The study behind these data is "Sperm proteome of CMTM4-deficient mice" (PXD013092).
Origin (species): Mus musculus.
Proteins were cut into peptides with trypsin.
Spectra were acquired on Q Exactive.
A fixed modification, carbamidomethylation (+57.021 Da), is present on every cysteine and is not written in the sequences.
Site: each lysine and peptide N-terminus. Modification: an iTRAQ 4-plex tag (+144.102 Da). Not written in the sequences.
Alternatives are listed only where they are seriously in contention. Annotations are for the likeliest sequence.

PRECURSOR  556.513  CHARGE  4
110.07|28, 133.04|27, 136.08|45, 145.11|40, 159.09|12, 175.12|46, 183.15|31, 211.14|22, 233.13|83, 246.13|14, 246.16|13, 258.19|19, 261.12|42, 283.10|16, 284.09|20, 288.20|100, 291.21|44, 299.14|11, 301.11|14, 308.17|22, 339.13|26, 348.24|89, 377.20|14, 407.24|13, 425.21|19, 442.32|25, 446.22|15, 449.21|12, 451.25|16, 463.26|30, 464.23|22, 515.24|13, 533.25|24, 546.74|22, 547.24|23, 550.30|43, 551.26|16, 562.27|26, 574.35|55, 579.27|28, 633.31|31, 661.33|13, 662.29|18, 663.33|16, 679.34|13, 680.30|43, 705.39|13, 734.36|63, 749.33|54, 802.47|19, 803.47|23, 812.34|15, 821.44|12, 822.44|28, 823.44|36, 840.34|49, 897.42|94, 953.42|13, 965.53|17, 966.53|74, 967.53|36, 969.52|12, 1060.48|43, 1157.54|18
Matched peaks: {"y1": 175.12, "y3": 425.21, "y4": 562.27, "y5": 633.31, "y6": 734.36, "y7": 897.42, "y7^2": 449.21, "y8": 1060.48, "y9": 1157.54, "y9^2": 579.27, "b1": 246.16, "b2": 377.20, "b3": 464.23, "b4": 551.26, "b5": 680.30, "b6": 840.34, "b7": 953.42, "b3-H2O": 446.22, "b4-H2O": 533.25, "b5-H2O": 662.29, "a6": 812.34, "immonium H": 110.07, "immonium C(cam)": 133.04, "immonium Y": 136.08, "tag ion": 145.11}
Match: TMSSECLLPYYTAHSYR (prob. 0.99)
Mods: only the fixed ones; Formula: C95[13C]3H147N24[15N]O30S2; Calculated monoisotopic mass: 2222.0258 Da; Source protein: Golgi-associated RAB2B interactor protein 3 (Garin3, Q5STT6)